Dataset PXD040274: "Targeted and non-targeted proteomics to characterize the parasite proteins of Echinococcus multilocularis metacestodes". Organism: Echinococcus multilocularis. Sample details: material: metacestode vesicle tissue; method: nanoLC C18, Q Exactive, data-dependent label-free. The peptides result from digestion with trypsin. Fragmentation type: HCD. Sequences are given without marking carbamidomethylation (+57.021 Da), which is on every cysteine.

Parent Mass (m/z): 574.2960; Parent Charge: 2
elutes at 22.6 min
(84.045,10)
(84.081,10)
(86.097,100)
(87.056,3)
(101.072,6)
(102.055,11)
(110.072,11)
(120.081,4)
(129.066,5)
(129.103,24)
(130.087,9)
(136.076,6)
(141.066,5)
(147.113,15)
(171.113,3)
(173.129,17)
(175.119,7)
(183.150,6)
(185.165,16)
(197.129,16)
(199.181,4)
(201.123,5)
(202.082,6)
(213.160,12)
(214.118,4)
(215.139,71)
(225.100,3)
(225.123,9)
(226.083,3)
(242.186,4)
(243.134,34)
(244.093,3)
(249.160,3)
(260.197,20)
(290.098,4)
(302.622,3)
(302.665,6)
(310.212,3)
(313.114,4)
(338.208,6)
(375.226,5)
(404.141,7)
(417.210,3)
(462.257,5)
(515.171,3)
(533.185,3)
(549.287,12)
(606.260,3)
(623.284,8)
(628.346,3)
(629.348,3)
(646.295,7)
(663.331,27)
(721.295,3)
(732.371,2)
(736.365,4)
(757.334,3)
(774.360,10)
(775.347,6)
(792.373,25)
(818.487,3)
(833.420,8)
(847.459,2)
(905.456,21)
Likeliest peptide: ELLENSSDLK [secure, 99%]
Modifications: none
Calculated mass: 1146.5768 Da
Matched intensity: 69%
Cleavages seen: 8 of 9
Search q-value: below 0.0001
Protein: Sorting and assembly machinery component 50 (EmuJ_000320200, A0A068Y267)
Location: 47-56
Taxon: Echinococcus multilocularis
Residues the ladder does not order: E1-L2
Ions assigned: 147.11 y1, 260.20 y2, 375.23 y3, 462.26 y4, 549.29 y5, 663.33 y6, 792.37 y7, 905.46 y8, 243.13 b2, 129.10 y1-H2O, 130.09 y1-NH3, 242.19 y2-H2O, 774.36 y7-H2O, 775.35 y7-NH3, 225.12 b2-H2O, 338.21 b3-H2O, 102.06 a1, 215.14 a2, 202.08 internal-NS, 226.08 internal-EN-H2O, 244.09 internal-EN, 290.10 internal-SSD, 404.14 internal-NSSD, 84.05 imm(E-H2O), 84.08 imm(K-NH3), 86.10 imm(L/I), 87.06 imm(N)